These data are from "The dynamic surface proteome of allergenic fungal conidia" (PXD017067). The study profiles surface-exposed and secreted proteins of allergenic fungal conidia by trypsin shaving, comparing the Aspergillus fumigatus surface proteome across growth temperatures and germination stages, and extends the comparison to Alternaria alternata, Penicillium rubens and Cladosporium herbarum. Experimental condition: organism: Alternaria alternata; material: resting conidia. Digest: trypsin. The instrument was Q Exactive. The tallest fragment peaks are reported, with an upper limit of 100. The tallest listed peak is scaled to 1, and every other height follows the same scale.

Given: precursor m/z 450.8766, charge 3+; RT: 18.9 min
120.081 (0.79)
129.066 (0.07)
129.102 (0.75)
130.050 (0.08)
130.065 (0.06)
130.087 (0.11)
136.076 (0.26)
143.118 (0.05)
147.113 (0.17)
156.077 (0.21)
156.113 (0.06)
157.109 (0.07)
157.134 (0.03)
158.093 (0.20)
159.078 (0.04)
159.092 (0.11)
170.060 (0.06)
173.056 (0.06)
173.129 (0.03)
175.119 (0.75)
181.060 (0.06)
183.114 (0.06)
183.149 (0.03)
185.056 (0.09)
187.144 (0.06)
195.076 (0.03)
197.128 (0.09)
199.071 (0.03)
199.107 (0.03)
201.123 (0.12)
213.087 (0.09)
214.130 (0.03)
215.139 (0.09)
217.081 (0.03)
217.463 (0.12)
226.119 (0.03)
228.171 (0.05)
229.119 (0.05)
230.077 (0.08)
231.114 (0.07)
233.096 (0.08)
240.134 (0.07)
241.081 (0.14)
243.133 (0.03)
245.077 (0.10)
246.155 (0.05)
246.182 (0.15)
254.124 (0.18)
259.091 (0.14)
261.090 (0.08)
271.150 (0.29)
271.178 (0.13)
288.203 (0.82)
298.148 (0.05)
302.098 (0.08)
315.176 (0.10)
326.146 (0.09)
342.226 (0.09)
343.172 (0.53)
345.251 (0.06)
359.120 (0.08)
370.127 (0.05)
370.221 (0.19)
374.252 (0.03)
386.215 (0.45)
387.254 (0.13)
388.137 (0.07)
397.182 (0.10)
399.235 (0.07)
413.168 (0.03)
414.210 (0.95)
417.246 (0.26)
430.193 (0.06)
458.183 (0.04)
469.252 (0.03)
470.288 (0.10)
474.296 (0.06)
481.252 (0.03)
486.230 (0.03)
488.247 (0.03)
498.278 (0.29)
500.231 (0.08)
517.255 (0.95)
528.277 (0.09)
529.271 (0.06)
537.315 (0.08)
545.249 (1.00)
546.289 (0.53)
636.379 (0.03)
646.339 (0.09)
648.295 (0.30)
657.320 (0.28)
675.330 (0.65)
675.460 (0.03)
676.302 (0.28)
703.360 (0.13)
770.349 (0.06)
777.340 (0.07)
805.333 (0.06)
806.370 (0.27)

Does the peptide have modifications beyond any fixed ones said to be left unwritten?
The answer is no.

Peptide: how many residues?
The peptide has 11 residues.

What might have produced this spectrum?
1. RGEAMMEEEIR, 99%

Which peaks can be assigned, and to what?
y1 = 175.119, y2 = 288.203, y3 = 417.246, y4 = 546.289, y5 = 675.330, y6 = 806.370, b2 = 214.130, b3 = 343.172, b4 = 414.210, b5 = 545.249, b7 = 805.333, y1-H2O = 157.109, y1-NH3 = 158.093, y2-NH3 = 271.178, y3-H2O = 399.235, y4-H2O = 528.277, y5-H2O = 657.320, b3-NH3 = 326.146, b4-NH3 = 397.182, a3 = 315.176, a4 = 386.215, a5 = 517.255, a7 = 777.340, int. EI-CO = 215.139, int. ME-CO = 233.096, int. EE-H2O = 241.081, int. EI = 243.133, int. EE = 259.091, int. ME = 261.090, int. EEE-H2O = 370.127, int. EEE = 388.137

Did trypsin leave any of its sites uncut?
1, after R1.

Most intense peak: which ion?
m/z 545.249 is labelled b5, which refers to the first 5 residues (RGEAM), charge 1+.

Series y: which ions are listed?
y1, y2, y3, y4, y5 and y6.

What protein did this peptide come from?
geranylgeranyl diphosphate synthase (AA0117_g9093, A0A4Q4N8L2, Alternaria alternata), residues 167 to 177.